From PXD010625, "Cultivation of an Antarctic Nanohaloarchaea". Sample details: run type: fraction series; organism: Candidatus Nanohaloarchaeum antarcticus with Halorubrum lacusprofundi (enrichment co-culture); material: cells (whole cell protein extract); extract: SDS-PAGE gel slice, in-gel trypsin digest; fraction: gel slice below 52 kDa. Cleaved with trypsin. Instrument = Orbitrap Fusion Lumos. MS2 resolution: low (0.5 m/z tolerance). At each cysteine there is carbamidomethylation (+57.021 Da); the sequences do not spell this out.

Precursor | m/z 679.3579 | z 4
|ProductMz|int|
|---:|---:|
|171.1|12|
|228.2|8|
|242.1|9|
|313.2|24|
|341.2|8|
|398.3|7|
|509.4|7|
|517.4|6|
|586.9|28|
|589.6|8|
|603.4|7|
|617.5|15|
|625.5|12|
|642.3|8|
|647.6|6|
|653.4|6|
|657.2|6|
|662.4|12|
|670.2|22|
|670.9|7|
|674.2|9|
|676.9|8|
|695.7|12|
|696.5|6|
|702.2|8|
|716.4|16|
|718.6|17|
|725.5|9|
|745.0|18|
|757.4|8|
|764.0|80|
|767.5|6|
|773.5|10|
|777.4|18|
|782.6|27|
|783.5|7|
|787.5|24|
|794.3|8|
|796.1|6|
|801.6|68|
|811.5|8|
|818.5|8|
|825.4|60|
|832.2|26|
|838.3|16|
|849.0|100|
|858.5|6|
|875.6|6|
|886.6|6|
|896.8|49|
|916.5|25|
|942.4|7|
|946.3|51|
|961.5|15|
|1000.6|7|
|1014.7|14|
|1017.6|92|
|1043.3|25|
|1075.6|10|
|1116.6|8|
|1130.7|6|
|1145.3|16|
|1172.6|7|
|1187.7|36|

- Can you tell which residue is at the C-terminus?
  That is arginine (R).

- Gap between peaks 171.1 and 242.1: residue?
  A gap of 71.0 fits alanine (A), residue mass 71.0.

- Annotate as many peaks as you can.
  m/z 696.5: y6
m/z 725.5: y13^2+
m/z 782.6: y15^2+
m/z 832.2: y16^2+
m/z 896.8: y17^2+
m/z 946.3: y18^2+
m/z 1014.7: y19^2+
m/z 676.9: y19^3+
m/z 1043.3: y20^2+
m/z 695.7: y20^3+
m/z 1116.6: y21^2+
m/z 1145.3: y22^2+
m/z 764.0: y22^3+
m/z 801.6: y23^3+
m/z 825.4: y24^3+
m/z 849.0: y25^3+
m/z 886.6: y26^3+
m/z 171.1: b2
m/z 242.1: b3
m/z 313.2: b4
m/z 961.5: b20^2+
m/z 716.4: y13-H2O^2+
m/z 773.5: y15-H2O^2+
m/z 398.3: a5
m/z 745.0: y21^3+ or y14-H2O^2+

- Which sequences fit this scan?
  GLAALGFGHVEVGGVTAEQQPGNPRPR
Confidence: 99%
Other candidates: nothing close

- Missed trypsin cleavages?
  No missed cleavages.

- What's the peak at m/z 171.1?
  The identity of the m/z 171.1 peak is b2: the first 2 residues (GL), charge 1+.

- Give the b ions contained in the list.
  b2, b3, b4 and b20.

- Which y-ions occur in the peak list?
  y6, y13, y15, y16, y17, y18, y19, y20, y21, y22, y23, y24, y25 and y26.